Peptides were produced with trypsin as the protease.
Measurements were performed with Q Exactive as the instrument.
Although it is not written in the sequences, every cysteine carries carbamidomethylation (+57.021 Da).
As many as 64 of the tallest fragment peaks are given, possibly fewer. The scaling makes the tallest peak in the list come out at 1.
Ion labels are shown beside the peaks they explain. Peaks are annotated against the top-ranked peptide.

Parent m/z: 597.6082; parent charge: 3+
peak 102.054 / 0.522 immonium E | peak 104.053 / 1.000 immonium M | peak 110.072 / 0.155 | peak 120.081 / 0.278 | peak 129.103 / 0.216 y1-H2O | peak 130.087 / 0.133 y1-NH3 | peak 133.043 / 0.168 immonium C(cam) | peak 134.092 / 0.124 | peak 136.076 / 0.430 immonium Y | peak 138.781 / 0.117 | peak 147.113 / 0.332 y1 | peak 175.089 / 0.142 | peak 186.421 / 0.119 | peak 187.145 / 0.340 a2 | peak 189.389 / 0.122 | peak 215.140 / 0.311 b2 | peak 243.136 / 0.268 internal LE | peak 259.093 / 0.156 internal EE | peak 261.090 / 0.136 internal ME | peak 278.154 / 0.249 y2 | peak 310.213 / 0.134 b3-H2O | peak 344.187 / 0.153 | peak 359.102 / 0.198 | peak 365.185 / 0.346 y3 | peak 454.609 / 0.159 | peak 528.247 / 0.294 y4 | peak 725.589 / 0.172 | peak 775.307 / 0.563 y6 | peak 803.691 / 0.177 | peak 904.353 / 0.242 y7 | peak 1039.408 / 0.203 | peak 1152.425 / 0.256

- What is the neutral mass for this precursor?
  1789.803 Da, from (m/z − 1.00728) × 3.

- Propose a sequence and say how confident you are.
  1) LTLEEVAMESCYSMK [0.99]

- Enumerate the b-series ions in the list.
  b2.

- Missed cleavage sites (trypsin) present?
  No, none.

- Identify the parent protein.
  Aldehyde oxidase/xanthine dehydrogenase a/b hammerhead domain-containing protein (HMPREF9195_01260, A0AA87TGM8, Treponema medium), residues 581 to 595.